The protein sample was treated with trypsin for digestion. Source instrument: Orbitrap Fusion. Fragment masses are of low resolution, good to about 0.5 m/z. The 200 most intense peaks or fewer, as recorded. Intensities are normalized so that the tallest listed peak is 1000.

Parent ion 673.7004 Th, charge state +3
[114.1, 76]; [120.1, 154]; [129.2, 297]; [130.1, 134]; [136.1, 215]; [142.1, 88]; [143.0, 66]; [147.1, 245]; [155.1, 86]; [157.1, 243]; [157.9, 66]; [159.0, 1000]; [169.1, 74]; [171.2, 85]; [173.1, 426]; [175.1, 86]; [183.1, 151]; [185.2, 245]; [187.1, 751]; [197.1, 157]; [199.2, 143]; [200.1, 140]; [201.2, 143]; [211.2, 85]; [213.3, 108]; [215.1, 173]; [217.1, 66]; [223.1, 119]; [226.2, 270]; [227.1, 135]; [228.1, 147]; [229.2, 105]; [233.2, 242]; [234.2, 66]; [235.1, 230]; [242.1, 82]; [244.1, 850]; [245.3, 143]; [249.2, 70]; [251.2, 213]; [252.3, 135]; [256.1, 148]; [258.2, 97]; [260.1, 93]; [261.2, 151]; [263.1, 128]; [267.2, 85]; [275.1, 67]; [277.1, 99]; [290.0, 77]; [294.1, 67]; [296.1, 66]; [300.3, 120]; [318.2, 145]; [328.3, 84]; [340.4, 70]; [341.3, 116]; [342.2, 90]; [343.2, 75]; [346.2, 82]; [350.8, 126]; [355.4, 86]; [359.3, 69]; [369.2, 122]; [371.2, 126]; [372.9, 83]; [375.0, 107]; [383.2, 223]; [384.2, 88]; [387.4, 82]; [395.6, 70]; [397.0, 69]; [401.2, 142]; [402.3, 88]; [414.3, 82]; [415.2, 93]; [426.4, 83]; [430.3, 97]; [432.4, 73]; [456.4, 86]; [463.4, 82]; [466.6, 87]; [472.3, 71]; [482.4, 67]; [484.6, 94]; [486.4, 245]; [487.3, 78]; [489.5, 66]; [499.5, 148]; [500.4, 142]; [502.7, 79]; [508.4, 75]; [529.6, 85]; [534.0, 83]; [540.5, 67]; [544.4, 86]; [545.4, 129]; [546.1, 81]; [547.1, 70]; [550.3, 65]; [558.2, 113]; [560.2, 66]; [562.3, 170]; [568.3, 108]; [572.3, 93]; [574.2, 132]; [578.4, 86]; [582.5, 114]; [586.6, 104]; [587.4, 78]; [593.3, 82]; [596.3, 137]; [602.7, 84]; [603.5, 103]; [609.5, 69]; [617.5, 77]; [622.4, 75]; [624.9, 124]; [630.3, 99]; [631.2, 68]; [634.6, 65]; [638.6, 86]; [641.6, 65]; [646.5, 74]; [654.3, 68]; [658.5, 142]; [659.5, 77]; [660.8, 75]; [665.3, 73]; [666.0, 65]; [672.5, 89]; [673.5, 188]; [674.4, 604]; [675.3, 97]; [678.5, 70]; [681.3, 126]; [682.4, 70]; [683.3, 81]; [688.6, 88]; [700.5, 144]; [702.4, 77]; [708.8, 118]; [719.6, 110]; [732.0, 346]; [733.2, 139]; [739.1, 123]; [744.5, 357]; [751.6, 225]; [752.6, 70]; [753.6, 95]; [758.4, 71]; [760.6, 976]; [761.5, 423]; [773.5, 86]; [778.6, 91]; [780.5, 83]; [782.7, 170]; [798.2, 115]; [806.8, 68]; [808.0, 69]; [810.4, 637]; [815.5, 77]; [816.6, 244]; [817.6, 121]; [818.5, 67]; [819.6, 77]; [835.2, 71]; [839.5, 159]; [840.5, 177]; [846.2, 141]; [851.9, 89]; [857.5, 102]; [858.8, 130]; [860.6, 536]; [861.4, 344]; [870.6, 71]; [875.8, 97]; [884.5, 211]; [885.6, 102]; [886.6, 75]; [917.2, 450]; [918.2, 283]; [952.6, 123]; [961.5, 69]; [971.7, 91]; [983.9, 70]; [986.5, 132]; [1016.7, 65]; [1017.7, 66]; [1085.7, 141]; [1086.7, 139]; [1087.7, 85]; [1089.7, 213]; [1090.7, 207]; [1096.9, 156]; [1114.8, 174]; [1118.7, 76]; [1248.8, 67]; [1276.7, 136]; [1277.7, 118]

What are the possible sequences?
SVITVGPYLHLHQC[Carbamidomethyl]GLPK (99%)

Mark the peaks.
a2 = 159.0, y13++ = 760.6, y2 = 244.1, b2 = 187.1, y14++ = 810.4, y15++ = 860.6, y16++ = 917.2, y12++ = 732.0, y1 = 147.1, Imm-Y = 136.1, y7 = 839.5, b4 = 401.2, y5 = 574.2, y9++ = 545.4, y8 = 952.6, b3 = 300.3, y4 = 414.3, y11++ = 683.3, y6 = 702.4, b2-H2O = 169.1, b7 = 654.3

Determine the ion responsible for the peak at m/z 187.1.
mz=187.1; ion=b2; description=the first 2 residues (SV), charge 1+

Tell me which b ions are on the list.
b2, b3, b4 and b7.

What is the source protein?
DNA-directed RNA polymerase subunit beta' (rpoC, P57145), residues 353 to 370.

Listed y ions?
y1, y2, y4, y5, y6, y7, y8, y9, y11, y12, y13, y14, y15 and y16.